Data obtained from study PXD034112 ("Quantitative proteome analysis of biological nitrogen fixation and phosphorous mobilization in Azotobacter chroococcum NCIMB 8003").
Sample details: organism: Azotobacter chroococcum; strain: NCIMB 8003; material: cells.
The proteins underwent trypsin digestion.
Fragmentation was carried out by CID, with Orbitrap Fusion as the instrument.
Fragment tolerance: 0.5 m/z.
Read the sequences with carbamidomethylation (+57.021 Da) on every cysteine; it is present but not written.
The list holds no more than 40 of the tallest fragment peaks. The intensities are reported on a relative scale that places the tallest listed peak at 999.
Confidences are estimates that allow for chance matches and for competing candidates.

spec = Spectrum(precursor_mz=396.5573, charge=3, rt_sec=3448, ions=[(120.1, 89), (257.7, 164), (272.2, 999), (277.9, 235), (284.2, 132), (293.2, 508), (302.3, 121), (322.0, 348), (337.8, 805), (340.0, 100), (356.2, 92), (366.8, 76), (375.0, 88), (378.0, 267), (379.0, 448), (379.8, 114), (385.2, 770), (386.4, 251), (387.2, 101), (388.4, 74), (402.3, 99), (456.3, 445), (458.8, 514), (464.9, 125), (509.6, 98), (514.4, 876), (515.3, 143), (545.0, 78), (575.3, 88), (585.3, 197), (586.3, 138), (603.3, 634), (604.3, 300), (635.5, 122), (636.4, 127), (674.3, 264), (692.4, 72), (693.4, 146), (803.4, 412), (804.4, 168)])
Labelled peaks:
- 272.2: y2
- 514.4: y4
- 337.8: b6 2+
- 385.2: y3
- 603.3: b5
- 458.8: b8 2+
- 293.2: y5 2+
- 456.3: b4
- 803.4: b7
- 604.3: b5 13C
- 674.3: b6
- 585.3: y5
- 804.4: b7 13C
- 257.7: y4 2+
- 515.3: y4 13C
- 284.2: y5-H2O 2+
- 302.3: b5 2+
- 402.3: b7 2+
- 120.1: F immonium
- 366.8: y6 2+
Match: INEVFAEIPR (prob. 98%)
Mods: none; Chemical formula: C54H86N14O16; Calculated monoisotopic mass: 1186.6346 Da; Cleavages seen: 5 of 9; Residues whose order the peaks leave open: I1-V4, P9-R10